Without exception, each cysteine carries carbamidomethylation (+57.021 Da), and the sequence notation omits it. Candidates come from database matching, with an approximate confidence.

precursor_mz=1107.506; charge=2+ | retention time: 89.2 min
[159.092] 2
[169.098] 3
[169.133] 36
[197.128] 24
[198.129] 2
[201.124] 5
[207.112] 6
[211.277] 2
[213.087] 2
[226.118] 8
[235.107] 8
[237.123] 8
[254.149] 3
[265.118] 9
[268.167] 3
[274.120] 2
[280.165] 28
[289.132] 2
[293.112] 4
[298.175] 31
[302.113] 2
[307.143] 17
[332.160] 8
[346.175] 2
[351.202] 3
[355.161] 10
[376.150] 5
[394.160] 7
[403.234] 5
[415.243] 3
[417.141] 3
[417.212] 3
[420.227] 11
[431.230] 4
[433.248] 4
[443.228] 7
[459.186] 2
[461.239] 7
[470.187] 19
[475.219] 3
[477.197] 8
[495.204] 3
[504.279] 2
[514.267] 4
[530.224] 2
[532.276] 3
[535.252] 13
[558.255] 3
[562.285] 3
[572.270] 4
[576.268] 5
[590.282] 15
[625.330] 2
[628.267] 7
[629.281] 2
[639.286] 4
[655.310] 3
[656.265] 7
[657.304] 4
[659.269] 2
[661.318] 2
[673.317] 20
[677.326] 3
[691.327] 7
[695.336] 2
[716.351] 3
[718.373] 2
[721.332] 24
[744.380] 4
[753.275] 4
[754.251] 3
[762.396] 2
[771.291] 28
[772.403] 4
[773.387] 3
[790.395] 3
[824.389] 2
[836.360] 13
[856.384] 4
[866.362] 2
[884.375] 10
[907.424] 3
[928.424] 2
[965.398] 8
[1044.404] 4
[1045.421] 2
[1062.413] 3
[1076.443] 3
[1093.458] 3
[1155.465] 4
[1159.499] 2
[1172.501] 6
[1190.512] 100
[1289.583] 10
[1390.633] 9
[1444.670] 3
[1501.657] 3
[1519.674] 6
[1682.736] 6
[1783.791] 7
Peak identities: [(307.143, "y2"), (420.227, "y3"), (535.252, "y4"), (721.332, "y5"), (836.360, "y6"), (965.398, "y7"), (1093.458, "y8"), (1190.512, "y9"), (1289.583, "y10"), (1390.633, "y11"), (1519.674, "y12"), (1682.736, "y13"), (1783.791, "y14"), (235.107, "b2"), (332.160, "b3"), (431.230, "b4"), (532.276, "b5"), (695.336, "b6"), (824.389, "b7"), (289.132, "y2-H2O"), (1076.443, "y8-NH3"), (1172.501, "y9-H2O"), (1501.657, "y12-H2O"), (514.267, "b5-H2O"), (677.326, "b6-H2O"), (907.424, "b8-H2O"), (207.112, "a2"), (403.234, "a4"), (504.279, "a5"), (268.167, "APV internal"), (280.165, "PVT-H2O internal"), (298.175, "PVT internal"), (355.161, "PQE internal"), (376.150, "TYE-H2O internal"), (394.160, "TYE internal"), (417.141, "DWD internal"), (461.239, "PVTY internal"), (470.187, "PQED internal"), (495.204, "TYET internal"), (530.224, "DWDL internal"), (590.282, "PVTYE internal"), (656.265, "PQEDW internal"), (691.327, "PVTYET internal"), (771.291, "PQEDWD internal"), (159.092, "Imm-W")]
First choice: YAPVTYETVPQEDWDLCK
How sure: 99%
Mods: only the fixed ones
Chemical formula: C100H144N22O33S
Bonds covered: 15 of 17
Order not shown by the fragments: Y1-A2, C17-K18

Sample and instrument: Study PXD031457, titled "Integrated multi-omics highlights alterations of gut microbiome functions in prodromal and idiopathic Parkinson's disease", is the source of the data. Recorded for this sample: organism: human gut metagenome; material: feces. Digestion protease: trypsin. The instrument used was Q Exactive HF.